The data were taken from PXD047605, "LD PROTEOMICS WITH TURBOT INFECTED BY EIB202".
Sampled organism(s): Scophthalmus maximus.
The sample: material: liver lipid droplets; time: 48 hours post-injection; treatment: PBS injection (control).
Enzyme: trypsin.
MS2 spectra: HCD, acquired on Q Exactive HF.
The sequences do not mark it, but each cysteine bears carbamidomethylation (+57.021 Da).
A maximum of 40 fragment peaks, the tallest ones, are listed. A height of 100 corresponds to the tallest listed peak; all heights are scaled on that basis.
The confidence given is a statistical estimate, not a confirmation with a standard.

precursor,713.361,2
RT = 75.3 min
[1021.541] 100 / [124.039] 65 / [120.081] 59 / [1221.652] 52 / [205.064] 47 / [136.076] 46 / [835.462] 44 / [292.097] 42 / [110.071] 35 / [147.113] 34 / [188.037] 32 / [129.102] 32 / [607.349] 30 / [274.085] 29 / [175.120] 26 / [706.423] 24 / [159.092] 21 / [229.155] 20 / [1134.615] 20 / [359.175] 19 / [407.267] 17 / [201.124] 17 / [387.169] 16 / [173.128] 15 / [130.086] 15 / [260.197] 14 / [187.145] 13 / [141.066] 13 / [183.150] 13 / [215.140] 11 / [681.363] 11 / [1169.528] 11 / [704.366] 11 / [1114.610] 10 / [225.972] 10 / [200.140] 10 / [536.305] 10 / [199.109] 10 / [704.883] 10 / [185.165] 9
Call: GM(+15.99)SLWEVAEFLK (prob. 0.99)
Modifications: oxidation on M2
Molecular formula: C66H100N14O19S
Theoretical neutral mass: 1424.7010 Da
Matched intensity: 66%
Bonds covered: 10 of 11
Identified fragments: 120.08 is immonium F | 129.10 is y1-H2O | 130.09 is y1-NH3 | 141.07 is b2-CH4SO | 147.11 is y1 | 159.09 is immonium W | 173.13 is int SL-CO | 201.12 is int SL | 205.06 is b2 | 260.20 is y2 | 274.09 is b3-H2O | 292.10 is b3 | 387.17 is b4-H2O | 407.27 is y3 | 536.31 is y4 | 607.35 is y5 | 681.36 is p-CH4SO++ | 704.37 is p-H2O++ | 706.42 is y6 | 835.46 is y7 | 1021.54 is y8 | 1134.62 is y9 | 1221.65 is y10